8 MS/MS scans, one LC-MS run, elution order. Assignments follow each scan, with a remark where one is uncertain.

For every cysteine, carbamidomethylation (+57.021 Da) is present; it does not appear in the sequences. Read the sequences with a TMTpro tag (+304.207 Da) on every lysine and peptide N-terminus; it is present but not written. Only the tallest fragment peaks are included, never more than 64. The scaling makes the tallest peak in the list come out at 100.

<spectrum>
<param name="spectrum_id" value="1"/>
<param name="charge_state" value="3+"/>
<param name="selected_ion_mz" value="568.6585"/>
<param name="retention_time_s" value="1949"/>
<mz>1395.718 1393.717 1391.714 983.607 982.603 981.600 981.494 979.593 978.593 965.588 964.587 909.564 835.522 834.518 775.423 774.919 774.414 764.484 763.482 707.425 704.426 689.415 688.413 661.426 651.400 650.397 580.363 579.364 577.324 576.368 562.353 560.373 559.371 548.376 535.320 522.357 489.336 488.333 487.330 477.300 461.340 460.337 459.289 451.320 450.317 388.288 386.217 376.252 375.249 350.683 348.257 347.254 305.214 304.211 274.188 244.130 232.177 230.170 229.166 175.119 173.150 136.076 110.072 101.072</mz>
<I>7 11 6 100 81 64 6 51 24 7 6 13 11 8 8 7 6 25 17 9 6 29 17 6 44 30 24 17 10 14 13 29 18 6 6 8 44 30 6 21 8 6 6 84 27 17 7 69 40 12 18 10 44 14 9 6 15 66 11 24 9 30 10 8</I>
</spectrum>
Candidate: ATVQGNSYQK
Estimated probability: 70%
Competing matches: none of these (30%)
Explained peaks:
451.32	y1+
376.25	b1+
305.21	cleaved tag
136.08	immonium Y
477.30	b2+
348.26	a1+
576.37	b3+
562.35	y2-NH3+
101.07	immonium Q
704.43	b4+
548.38	a3+
459.29	b2-H2O+

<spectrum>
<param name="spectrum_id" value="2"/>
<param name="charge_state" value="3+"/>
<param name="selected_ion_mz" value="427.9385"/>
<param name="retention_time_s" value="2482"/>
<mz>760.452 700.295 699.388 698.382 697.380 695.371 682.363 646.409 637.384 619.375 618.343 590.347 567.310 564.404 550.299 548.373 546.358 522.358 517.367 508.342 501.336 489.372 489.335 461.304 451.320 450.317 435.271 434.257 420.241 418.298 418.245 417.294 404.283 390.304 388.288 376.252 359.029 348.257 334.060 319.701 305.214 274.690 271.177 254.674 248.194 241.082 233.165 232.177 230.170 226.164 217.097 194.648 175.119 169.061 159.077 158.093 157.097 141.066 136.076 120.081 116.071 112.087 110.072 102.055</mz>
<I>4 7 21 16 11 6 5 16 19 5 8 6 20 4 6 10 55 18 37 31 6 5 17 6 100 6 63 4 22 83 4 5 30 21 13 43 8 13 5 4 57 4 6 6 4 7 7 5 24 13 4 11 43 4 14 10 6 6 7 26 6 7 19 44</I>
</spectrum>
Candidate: AIGVDAK
Estimated probability: 85%
Competing matches: none of these (15%)
Explained peaks:
451.32	y1+
305.21	cleaved tag
546.36	b3+
376.25	b1+
637.38	y3+
522.36	y2+
489.34	b2+
348.26	a1+
226.16	y1++
619.38	y3-H2O+
760.45	b5+

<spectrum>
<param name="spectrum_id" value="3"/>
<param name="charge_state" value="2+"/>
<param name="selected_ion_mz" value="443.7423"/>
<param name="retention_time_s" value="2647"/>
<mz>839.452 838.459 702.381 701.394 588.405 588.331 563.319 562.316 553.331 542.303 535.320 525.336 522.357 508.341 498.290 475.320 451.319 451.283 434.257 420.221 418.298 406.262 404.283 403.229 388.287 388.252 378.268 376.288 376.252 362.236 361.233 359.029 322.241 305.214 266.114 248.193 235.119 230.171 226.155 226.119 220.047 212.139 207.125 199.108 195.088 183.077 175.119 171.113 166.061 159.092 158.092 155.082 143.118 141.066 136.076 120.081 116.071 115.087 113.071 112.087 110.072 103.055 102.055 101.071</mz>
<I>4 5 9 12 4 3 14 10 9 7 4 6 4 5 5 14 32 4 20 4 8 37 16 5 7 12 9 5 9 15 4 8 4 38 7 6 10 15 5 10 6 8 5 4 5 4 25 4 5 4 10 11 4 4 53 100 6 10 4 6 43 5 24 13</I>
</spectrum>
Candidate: no peptide assigned

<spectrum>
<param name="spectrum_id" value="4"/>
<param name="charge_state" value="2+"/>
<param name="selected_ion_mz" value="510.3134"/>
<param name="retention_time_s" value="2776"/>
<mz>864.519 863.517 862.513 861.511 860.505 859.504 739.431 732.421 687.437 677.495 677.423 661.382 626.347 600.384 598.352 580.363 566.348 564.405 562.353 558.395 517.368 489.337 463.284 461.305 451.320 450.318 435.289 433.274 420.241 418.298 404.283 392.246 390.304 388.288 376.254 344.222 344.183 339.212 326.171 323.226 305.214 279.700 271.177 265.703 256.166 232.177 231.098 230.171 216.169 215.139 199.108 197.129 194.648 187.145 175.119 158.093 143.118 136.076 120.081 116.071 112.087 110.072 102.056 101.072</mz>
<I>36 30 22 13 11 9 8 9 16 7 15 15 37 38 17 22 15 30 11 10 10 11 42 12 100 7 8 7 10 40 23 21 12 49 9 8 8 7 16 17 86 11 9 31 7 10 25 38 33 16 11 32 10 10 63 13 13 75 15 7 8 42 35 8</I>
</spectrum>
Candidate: DAGIAIR
Estimated probability: 45%
Competing matches: DLAGALR (15%); none of these (40%)
Explained peaks, assuming the first:
305.21	cleaved tag
175.12	y1+
463.28	a2+
600.38	y6+
392.25	a1+
661.38	b4+
158.09	y1-NH3+
420.24	b1+
732.42	b5+
271.18	y2-NH3+
112.09	immonium R-NH3

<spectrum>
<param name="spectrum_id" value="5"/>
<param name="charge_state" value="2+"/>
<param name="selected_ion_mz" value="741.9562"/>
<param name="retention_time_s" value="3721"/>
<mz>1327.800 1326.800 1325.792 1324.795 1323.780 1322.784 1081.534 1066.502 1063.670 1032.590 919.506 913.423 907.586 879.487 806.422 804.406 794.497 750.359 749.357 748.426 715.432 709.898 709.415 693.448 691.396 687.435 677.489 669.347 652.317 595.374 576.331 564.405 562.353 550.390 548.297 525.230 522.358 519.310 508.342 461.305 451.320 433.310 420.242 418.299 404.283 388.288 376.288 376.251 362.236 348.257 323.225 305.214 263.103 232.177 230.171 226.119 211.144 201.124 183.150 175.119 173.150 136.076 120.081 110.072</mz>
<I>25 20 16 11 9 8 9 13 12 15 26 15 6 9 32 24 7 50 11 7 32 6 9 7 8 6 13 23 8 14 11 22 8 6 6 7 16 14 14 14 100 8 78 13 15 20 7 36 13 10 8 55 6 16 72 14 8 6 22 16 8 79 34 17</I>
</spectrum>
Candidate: GVTEDLLK
Estimated probability: 95%
Explained peaks:
451.32	y1+
305.21	cleaved tag
806.42	b5+
919.51	b6+
564.41	y2+
1032.59	b7+
461.31	b2+
362.24	b1+
677.49	y3+
562.35	b3+
433.31	a2+
691.40	b4+

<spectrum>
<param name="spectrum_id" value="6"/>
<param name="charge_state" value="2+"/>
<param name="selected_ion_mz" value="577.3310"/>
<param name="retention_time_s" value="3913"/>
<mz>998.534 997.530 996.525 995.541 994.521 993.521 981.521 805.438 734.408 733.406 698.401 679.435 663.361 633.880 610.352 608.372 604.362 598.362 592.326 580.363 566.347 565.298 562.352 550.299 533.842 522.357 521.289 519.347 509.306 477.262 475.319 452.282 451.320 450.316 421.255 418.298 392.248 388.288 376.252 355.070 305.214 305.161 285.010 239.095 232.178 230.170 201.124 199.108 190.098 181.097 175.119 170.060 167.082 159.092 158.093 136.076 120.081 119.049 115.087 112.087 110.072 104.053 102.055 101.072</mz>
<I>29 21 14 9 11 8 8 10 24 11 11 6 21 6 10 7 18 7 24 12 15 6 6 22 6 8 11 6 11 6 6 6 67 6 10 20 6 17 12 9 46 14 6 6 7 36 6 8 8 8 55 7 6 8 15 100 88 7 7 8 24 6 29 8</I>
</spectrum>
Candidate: unidentified

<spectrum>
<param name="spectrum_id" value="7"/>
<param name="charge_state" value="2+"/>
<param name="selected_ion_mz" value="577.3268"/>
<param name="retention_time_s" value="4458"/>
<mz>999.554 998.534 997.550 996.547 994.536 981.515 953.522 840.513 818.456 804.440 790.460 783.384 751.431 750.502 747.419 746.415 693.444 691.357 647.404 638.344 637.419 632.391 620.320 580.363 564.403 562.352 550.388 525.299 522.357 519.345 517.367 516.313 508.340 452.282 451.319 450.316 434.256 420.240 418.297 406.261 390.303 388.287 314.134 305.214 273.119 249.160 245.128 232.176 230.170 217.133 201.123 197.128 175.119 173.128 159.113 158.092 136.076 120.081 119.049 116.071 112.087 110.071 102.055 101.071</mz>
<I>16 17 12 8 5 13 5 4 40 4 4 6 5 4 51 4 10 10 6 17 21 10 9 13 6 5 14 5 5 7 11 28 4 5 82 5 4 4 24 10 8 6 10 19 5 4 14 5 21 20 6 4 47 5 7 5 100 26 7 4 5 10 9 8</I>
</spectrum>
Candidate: FADLLDR
Estimated probability: 50%
Competing matches: none of these (50%)
Explained peaks:
175.12	y1+
516.31	y4+
120.08	immonium F
305.21	cleaved tag
638.34	b3+
452.28	b1+
158.09	y1-NH3+
751.43	b4+
273.12	y2-NH3+
112.09	immonium R-NH3

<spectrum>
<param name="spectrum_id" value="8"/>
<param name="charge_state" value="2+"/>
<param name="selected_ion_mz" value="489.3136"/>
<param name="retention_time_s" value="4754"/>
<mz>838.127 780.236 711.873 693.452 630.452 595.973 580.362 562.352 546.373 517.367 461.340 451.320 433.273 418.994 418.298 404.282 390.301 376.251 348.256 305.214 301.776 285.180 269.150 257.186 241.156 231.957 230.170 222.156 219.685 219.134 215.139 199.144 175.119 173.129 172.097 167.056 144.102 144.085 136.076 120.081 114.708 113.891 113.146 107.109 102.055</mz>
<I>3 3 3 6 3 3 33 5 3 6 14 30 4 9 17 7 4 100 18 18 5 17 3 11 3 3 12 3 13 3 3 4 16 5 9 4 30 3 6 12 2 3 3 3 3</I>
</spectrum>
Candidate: unknown

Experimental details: This one is from Arabidopsis thaliana. Nine-day-old seedlings were lysed in SDT buffer, digested with trypsin by FASP, and 100 µg peptides per sample were TMT-labelled. The pooled peptides were fractionated and analysed by LC-MS/MS on a Q Exactive HF. Conditions of this sample: material: seedlings; medium: MS solid medium. Proteolytic enzyme: trypsin. Instrument = Q Exactive HF; fragmentation = HCD.